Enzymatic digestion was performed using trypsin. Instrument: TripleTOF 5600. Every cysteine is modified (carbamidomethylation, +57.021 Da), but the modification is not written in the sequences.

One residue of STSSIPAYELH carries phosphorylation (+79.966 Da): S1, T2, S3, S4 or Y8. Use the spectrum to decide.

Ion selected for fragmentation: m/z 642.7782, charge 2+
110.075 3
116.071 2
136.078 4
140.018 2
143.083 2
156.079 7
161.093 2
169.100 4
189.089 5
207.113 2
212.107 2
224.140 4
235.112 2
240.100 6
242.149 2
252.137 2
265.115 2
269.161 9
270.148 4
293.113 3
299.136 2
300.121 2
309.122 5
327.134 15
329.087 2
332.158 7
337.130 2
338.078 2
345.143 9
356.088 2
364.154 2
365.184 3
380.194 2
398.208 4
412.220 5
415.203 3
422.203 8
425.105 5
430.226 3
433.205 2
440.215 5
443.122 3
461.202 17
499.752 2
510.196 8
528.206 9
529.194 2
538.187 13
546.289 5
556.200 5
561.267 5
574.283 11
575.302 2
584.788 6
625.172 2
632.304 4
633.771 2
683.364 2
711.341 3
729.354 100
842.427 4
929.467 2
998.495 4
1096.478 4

The modification is assigned to S3: STS[Phospho]SIPAYELH. Fits S3, not T2: b2 at 189.089 and y9 at 1096.478. S3, not S4, is consistent with b3 at 356.088 and y8 at 929.467. b2 at 189.089 and y9 at 1096.478: consistent with S3, not with S1.

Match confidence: very strong
Matched peaks: 156.079 is y1 +H, 269.161 is y2 +L, 398.208 is y3 +E, 561.267 is y4 +Y, 632.304 is y5 +A, 729.354 is y6 +P, 365.184 is y6++, 842.427 is y7 +I, 929.467 is y8 +S, 1096.478 is y9 +S[Phospho], 189.089 is b2 +ST, 356.088 is b3 +S[Phospho], 443.122 is b4 +S, 556.200 is b5 +I, 380.194 is y3-H2O, 711.341 is y6-H2O, 998.495 is y9-H3PO4, 499.752 is y9-H3PO4++, 338.078 is b3-H2O, 345.143 is b4-H3PO4, 425.105 is b4-H2O, 538.187 is b5-H2O, 161.093 is a2, 528.206 is a5, 633.771 is precursor-H2O++, 169.100 is int(PA), 293.113 is int(YE), 364.154 is int(AYE), 461.202 is int(PAYE), 136.078 is immonium Y